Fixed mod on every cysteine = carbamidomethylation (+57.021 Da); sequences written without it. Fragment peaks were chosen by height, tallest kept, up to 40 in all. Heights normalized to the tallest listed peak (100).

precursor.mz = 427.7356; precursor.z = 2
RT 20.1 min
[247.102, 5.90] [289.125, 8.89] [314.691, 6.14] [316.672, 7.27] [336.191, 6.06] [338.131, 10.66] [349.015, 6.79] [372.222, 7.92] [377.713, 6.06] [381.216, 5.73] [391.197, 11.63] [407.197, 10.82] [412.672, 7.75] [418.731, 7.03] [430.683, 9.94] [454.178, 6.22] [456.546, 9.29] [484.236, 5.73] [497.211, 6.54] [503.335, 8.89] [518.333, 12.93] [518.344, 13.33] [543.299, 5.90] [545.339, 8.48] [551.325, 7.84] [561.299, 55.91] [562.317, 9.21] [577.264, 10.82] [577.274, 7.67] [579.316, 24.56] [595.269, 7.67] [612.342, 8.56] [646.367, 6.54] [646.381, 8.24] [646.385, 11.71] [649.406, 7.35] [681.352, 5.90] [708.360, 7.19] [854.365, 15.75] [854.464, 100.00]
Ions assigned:
646.381,y5
372.222,y6 2+
579.316,b5
708.360,b6
314.691,y5-H2O 2+
561.299,b5-H2O
551.325,a5
418.731,precursor-H2O 2+
854.464,precursor
Best match: [Gln->pyro-Glu]-QPEKLEK
Estimated confidence: 99%
Modifications: cyclisation to pyroglutamate on the N-terminus; Elemental formula: C38H63N9O13; Monoisotopic mass: 853.4545 Da; Precursor error: +2.5 ppm; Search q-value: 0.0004; Precursor neutral mass: 853.457 Da; Order not fixed by the main ion series: E3-L5

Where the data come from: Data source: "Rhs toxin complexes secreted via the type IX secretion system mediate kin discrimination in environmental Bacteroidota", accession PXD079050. Derived from Chryseobacterium nematophagum. Conditions of this sample: material: culture supernatant (secreted proteins); time: overnight culture; extract: TCA precipitation. enzyme=trypsin. Analysis was carried out on timsTOF HT.